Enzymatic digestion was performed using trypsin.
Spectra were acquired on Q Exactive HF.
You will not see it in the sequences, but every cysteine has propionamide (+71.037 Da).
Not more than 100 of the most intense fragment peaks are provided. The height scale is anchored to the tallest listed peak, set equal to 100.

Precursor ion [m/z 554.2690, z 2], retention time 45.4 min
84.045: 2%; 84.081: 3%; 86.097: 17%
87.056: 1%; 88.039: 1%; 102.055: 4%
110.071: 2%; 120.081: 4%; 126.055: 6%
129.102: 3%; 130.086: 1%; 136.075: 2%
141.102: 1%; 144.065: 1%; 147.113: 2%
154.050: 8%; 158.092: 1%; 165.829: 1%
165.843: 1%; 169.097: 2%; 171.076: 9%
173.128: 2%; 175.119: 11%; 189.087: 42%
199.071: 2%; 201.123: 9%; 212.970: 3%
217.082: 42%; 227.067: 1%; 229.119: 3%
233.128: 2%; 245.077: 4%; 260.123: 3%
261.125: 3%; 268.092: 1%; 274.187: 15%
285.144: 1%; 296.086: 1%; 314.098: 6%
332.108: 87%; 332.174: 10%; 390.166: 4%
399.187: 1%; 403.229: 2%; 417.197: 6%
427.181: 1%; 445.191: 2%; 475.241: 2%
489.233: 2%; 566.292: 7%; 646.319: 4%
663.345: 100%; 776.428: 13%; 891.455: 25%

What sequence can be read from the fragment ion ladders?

The precursor at m/z 554.2690 with charge 2+ has a neutral mass of 1106.523 Da.

y series, C-terminal residue first, counted from water plus a proton (19.018):
y1 175.119: +156.101 = R
y2 274.187: +99.068 = V
y3 403.229: +129.042 = E
y4 566.292: +163.063 = Y
y5 663.345: +97.053 = P
y6 776.428: +113.083 = L/I
y7 891.455: +115.027 = D
From the last y ion to the intact peptide (MH+): 216.08 = tentatively D + T, or E + S, order unknown

b series (read from the N-terminus; start 1.007, a proton):
b2 217.082: +216.075 = tentatively D + T, or E + S, order unknown
b3 332.108: +115.026 = D
b4 445.191: +113.083 = L/I

Result: (216.075 Da)DLPYEVR, incomplete where a mass is shown. I and L are not distinguished.

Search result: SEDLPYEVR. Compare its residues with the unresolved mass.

216.075 = SE (calculated 216.075)
Calculated mass 1106.524 Da; observed 1106.523 Da.

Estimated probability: 0.99
What each peak is:
m/z 84.045: imm(E-H2O)
m/z 86.097: imm(L/I)
m/z 88.039: imm(D)
m/z 102.055: imm(E)
m/z 136.075: imm(Y)
m/z 158.092: y1-NH3
m/z 175.119: y1
m/z 189.087: a2
m/z 199.071: b2-H2O
m/z 201.123: internal DL-CO
m/z 217.082: b2
m/z 227.067: internal ED-H2O
m/z 229.119: internal DL
m/z 233.128: internal PY-CO
m/z 245.077: internal ED
m/z 261.125: internal PY
m/z 274.187: y2
m/z 314.098: b3-H2O
m/z 332.108: b3
m/z 332.174: y5++
m/z 390.166: internal PYE
m/z 403.229: y3
m/z 417.197: a4
m/z 427.181: b4-H2O
m/z 445.191: b4
m/z 489.233: internal DLPY
m/z 566.292: y4
m/z 646.319: y5-NH3
m/z 663.345: y5
m/z 776.428: y6
m/z 891.455: y7